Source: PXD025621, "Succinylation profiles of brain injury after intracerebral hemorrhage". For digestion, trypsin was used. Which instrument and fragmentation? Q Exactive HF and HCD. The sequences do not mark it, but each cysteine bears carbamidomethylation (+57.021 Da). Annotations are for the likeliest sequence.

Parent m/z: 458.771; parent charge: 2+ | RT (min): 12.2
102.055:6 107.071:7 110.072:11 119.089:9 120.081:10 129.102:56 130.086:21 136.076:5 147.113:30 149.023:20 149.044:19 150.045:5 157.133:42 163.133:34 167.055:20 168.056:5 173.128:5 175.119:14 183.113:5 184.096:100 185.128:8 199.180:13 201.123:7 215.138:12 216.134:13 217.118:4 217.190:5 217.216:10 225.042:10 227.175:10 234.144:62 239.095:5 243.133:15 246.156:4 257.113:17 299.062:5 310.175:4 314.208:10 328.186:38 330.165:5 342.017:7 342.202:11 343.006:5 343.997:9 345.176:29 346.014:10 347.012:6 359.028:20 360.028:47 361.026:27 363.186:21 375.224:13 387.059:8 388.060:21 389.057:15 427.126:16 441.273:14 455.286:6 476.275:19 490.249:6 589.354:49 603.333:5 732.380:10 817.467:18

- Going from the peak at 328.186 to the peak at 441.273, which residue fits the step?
  Gap of 113.087 observed, consistent with residue mass 113.084 for leucine or isoleucine (L/I).

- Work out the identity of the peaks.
  y1 147.113 | y2 234.144 | y3 363.186 | y4 476.275 | y5 589.354 | y6 817.467 | b2 328.186 | b3 441.273 | b5++ 342.202 | y1-H2O 129.102 | y1-NH3 130.086 | y2-H2O 216.134 | y2-NH3 217.118 | y3-H2O 345.176 | b2-H2O 310.175 | IES internal 330.165 | K[+100.0160]LI internal 455.286 | Imm-E 102.055

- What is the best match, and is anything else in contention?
  VK[+100.0160]LIESK
Certainty: 99%

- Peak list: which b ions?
  b2, b3 and b5.

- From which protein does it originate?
  Thioredoxin (Txn, P10639), residues 2 to 8 (shared; other genes: 1).

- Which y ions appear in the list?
  y1, y2, y3, y4, y5 and y6.